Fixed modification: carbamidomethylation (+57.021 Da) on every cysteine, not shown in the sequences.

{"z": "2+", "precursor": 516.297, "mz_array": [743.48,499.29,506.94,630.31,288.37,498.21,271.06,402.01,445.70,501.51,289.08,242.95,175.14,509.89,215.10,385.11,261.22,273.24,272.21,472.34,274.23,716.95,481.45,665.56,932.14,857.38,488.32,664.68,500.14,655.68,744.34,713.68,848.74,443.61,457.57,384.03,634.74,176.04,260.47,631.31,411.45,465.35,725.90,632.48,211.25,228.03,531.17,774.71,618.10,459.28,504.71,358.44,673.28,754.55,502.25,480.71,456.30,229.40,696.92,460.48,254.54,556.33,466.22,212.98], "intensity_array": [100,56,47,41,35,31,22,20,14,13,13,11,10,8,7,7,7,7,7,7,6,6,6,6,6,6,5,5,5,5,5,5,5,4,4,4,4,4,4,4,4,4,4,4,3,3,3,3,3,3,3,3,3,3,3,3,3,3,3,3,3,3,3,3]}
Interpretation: VGTK(+15.99)PSASLR, tentative, 60%
Measured neutral mass: 1030.579 Da
Peak identities: y1 175.14, y2 288.37, y6 630.31, b4 402.01, b5 499.29, y2-NH3 271.06, b4-NH3 385.11, precursor-H2O^2 506.94, b5 13C 500.14, y6 13C 631.31

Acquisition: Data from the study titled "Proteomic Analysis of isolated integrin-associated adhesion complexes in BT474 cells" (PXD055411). Biological source: Homo sapiens. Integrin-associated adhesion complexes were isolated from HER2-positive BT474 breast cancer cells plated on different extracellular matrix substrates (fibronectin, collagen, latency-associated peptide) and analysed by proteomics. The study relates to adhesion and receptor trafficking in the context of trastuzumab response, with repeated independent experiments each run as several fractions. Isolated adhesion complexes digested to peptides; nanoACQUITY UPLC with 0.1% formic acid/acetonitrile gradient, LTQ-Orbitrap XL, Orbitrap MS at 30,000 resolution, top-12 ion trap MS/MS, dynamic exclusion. Sample conditions: strain: BT474; material: isolated integrin-associated adhesion complexes. Fragment masses are of low resolution, good to about 0.5 m/z.